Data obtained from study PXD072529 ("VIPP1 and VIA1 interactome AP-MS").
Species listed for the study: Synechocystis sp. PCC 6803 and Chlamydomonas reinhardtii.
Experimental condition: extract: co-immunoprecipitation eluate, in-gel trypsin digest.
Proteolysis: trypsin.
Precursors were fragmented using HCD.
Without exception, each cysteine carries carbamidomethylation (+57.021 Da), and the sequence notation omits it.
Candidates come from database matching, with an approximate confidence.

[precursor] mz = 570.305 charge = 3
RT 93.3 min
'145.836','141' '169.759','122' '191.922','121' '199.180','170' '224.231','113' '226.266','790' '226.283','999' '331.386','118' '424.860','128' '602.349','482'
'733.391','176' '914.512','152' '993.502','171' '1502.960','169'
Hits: {"LLSALM(ox)APYMPSLSAK": "weak"}
Assigned peaks:
- y6, 602.349
- y7 +M, 733.391
- y9 +PY, 993.502
- a2, 199.180